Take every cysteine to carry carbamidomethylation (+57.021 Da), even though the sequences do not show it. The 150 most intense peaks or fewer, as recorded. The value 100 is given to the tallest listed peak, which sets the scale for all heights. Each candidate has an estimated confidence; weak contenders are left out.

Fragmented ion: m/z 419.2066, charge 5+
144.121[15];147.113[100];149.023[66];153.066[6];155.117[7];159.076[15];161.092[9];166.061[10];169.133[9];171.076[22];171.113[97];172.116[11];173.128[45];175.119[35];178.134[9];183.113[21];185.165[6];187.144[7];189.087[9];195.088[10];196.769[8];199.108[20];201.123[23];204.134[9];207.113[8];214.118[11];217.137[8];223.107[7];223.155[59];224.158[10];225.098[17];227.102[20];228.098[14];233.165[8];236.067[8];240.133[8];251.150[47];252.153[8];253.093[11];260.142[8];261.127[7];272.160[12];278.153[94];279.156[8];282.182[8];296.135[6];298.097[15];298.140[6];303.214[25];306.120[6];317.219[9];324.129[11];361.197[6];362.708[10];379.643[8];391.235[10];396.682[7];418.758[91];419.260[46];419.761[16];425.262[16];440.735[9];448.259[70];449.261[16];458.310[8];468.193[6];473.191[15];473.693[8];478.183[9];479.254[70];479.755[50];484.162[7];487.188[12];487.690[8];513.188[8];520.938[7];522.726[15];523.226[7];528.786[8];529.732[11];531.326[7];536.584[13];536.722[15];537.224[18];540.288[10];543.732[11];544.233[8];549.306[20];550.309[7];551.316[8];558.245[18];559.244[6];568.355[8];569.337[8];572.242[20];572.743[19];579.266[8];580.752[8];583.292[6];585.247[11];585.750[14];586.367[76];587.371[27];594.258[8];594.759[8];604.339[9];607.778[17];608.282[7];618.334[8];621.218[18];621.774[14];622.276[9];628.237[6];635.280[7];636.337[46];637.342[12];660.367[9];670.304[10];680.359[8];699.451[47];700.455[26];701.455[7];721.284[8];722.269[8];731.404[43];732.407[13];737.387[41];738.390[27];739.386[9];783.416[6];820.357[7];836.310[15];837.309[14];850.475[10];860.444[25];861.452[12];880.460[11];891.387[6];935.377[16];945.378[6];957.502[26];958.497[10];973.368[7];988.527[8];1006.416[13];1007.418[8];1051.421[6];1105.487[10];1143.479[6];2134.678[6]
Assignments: 147.113 is y1, 171.113 is b2, 278.153 is y2, 448.259 is y4, 636.337 is y6, 737.387 is y7, 738.390 is y7 iso1, 549.306 is y5, 449.261 is y4 iso1, 621.774 is b11++, 536.584 is y14+++, 637.342 is y6 iso1, 272.160 is int. TGL, 172.116 is b2 iso1, 324.129 is int. HAD, 850.475 is y8, 1105.487 is b10, 391.235 is y3, 622.276 is b11++ iso1, 513.188 is int. NTHC, 279.156 is y2 iso1, 260.142 is y2-H2O, 618.334 is y6-H2O, 550.309 is y5 iso1, 261.127 is y2-NH3, 484.162 is int. CHAD
Proposed peptide: VAVNTHCHADHITSTGLMK (confidence 99%)
Error: -1.1 ppm
Bonds covered: 11 of 18
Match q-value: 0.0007
Protein's organism: Dicentrarchus labrax
Neutral mass: 2090.997 Da
Order taken from the database: V1-A2, V3-T5, H6-D10

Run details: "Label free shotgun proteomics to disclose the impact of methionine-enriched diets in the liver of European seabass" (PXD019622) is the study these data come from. The sample was prepared from Dicentrarchus labrax. Conditions of this sample: material: liver; time: 85 days of feeding. The proteins had been digested by trypsin. Mass spectrometer: Q Exactive.